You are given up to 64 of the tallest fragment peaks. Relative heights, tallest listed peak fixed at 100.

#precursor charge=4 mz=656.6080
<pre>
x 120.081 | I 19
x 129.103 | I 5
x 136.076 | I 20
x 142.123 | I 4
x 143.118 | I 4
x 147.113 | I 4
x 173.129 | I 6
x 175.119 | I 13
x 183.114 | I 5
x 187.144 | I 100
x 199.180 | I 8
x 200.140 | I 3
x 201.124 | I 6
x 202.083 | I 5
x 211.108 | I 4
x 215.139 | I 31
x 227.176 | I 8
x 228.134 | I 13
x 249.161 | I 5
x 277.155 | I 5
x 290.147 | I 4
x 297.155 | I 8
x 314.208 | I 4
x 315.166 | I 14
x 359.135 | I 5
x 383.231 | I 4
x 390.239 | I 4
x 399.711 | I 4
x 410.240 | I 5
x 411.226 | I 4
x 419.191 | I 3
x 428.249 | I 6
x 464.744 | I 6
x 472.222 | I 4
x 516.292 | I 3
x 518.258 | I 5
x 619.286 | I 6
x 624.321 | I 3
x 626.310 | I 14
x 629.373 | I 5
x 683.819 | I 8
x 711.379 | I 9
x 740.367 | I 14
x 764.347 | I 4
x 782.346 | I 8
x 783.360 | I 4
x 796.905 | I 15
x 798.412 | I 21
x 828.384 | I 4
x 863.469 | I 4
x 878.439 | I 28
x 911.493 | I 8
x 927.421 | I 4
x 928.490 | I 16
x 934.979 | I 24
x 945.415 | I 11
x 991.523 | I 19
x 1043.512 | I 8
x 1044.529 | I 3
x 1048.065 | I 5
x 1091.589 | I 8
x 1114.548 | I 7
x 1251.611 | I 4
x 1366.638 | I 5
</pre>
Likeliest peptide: TILNSLLLYILDHADGPQKVEDR (99%)
PTMs: none; Formula: C117H191N31O37; Monoisotopic mass: 2622.4017 Da; Mass error: +0.4 ppm; Explained intensity: 72%; Backbone bonds with an ion: 17 of 22; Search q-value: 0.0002; Measured neutral mass: 2622.403 Da
Ions assigned: imm(Y) (136.08), SL-CO internal (173.13), y1 (175.12), SL-H2O internal (183.11), a2 (187.14), IL-CO internal (199.18), LN-CO internal (200.14), SL internal (201.12), NS internal (202.08), b2 (215.14), IL internal (227.18), LN internal (228.13), LY-CO internal (249.16), LY internal (277.16), y2 (290.15), SLL internal (314.21), y5-NH3^2+ (315.17), LLY internal (390.24), y3 (419.19), ILNS internal (428.25), y8^2+ (464.74), y4 (518.26), y11^2+ (626.31), y12^2+ (683.82), y13^2+ (740.37), y14^2+ (796.91), y15^2+ (878.44), y8 (928.49), y16^2+ (934.98), y17^2+ (991.52), y9 (1043.51), y18^2+ (1048.07), y19^2+ (1091.59), y10 (1114.55), y11 (1251.61), y12 (1366.64)

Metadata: Recorded for this sample: strain: H9c2. The proteins underwent trypsin digestion. The spectra were recorded with HCD fragmentation.